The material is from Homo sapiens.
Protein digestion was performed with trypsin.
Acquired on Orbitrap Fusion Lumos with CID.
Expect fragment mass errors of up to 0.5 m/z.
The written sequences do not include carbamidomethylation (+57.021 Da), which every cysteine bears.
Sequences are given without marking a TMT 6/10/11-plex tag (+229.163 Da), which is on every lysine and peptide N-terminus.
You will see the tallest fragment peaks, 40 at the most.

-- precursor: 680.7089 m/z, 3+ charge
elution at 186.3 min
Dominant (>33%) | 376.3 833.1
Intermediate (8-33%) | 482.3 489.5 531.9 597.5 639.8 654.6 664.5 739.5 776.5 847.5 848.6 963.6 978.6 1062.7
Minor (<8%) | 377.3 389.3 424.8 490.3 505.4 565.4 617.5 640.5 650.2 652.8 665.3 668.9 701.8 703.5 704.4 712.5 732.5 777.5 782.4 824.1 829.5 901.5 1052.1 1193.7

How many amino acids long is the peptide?
Residues: 14.

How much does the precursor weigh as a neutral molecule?
2039.105 Da, where the mass equals 3 times (m/z − 1.00728).

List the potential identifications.
TAYVLADVMDDQLK
Confidence: 99%

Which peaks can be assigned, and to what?
833.1: b13++; 376.3: y1; 531.9: b8++; 489.5: y2; 1062.7: b8; 963.6: b7; 847.5: y5; 664.5: b4; 776.5: b12++; 482.3: b7++; 978.6: y6; 490.3: y2 isotope; 824.1: b13-H2O++; 732.5: y4; 617.5: y3; 703.5: b11-H2O++; 665.3: b4 isotope; 377.3: y1 isotope; 1193.7: b9; 712.5: b11++; 565.4: b3; 829.5: y5-H2O

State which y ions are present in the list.
y1, y2, y3, y4, y5 and y6.

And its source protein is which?
Protein virilizer homolog (VIRMA, Q69YN4), residues 1516 to 1529.